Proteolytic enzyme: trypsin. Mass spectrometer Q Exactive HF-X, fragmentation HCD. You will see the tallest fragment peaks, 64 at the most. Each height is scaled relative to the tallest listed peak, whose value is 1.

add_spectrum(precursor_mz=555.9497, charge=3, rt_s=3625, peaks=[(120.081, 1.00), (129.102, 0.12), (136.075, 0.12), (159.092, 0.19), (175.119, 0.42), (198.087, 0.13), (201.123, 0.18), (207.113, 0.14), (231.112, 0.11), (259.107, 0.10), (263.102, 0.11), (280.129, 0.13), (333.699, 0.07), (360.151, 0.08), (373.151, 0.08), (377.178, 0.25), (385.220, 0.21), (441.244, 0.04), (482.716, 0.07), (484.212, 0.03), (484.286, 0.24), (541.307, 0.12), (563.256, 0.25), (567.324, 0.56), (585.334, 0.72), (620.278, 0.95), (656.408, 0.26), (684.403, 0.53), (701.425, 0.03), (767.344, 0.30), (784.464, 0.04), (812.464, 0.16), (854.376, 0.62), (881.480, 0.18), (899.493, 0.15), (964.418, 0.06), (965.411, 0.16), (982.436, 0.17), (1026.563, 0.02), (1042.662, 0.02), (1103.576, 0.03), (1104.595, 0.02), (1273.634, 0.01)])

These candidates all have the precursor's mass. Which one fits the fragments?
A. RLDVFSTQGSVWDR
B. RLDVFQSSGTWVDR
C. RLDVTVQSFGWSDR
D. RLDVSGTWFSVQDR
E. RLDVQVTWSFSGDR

RLDVTVQSFGWSDR, candidate C. For the b and y ions, the match counts are 3 for A, 3 for B, 14 for C, 3 for D and 5 for E.

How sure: 99%
Identified fragments: {"120.08": "Imm-F", "620.28": "y5", "585.33": "b5", "854.38": "y7", "567.32": "b5-H2O", "684.40": "b6", "175.12": "y1", "767.34": "y6", "656.41": "a6", "563.26": "y4", "377.18": "y3", "484.29": "b4", "385.22": "b3", "159.09": "Imm-W", "201.12": "internal-VT", "881.48": "b8-H2O", "982.44": "y8", "812.46": "b7", "965.41": "y8-NH3", "899.49": "b8", "360.15": "y3-NH3", "333.70": "b6-H2O(2+)", "482.72": "y8-H2O(2+)", "964.42": "y8-H2O", "784.46": "a7", "441.24": "b8-H2O(2+)", "1103.58": "b10"}